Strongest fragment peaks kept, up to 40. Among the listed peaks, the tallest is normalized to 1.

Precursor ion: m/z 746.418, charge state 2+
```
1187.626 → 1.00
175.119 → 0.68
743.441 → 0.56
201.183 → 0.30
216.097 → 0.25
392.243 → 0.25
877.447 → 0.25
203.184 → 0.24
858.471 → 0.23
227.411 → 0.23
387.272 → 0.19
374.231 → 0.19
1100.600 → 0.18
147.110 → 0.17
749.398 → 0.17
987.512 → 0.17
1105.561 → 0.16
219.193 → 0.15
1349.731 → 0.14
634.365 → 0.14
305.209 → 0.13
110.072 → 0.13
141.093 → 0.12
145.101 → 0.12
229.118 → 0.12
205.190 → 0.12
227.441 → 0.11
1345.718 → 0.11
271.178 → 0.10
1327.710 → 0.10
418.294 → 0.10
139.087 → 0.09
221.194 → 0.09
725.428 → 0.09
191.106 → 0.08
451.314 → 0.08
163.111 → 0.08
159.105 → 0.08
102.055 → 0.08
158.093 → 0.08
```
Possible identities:
1. [iTRAQ8plex]-SLEDQVEVLR 0.99
Matched intensity: 58%
Assignments: E immonium (102.055); y1-NH3+ (158.093); y1+ (175.119); int VE (229.118); y2-NH3+ (271.178); y3+ (387.272); b1+ (392.243); b3+ (634.365); y6-H2O+ (725.428); y6+ (743.441); b4+ (749.398); y7+ (858.471); b5+ (877.447); y8+ (987.512); y9+ (1100.600); b7+ (1105.561); b8-NH3+ (1187.626)

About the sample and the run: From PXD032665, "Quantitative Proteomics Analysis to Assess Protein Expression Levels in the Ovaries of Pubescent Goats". Sample from Capra hircus. Conditions of this sample: strain: Anhui white goat; material: ovary; itraq mix: prepubertal and pubertal ovaries. Digest: trypsin. For these measurements the instrument was Q Exactive HF.